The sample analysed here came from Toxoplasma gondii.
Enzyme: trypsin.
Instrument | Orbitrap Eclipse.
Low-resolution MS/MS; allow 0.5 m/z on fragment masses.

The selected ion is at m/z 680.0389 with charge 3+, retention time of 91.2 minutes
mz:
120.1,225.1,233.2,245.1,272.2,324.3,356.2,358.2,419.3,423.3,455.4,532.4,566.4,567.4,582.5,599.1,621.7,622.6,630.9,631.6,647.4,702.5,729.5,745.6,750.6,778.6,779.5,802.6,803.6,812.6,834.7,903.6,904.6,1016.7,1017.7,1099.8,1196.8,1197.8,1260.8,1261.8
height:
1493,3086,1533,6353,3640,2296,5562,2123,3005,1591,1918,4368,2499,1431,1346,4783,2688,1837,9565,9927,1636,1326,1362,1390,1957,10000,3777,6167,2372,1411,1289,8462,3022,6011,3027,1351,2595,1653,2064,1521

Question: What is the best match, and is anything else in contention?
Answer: SHMPLLVPM[+15.9949]LTGNVLFPR
Probability correct: 99%

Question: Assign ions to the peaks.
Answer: b7 at 778.6 | y5 at 631.6 | y11(2+) at 630.9 | y8 at 903.6 | y7 at 802.6 | y9 at 1016.7 | b3 at 356.2 | y4 at 532.4 | b7 isotope at 779.5 | y2 at 272.2 | b2 at 225.1 | y9 isotope at 1017.7 | y8 isotope at 904.6 | y3 at 419.3 | b5 at 566.4 | y7 isotope at 803.6 | y11 at 1260.8 | a7 at 750.6 | b12(2+) at 647.4 | y11 isotope at 1261.8 | imm(F) at 120.1 | y6 at 745.6 | y10(2+) at 582.5

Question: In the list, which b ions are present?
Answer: b2, b3, b5, b7 and b12.

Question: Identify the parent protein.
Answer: Peptidase M16, alpha subunit, putative (TGME49_202680, S8GED8), residues 221 to 238.

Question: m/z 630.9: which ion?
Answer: m/z 630.9 corresponds to y11(2+), i.e. the last 11 residues (PMLTGNVLFPR), charge 2+.

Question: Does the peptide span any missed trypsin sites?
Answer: It has none.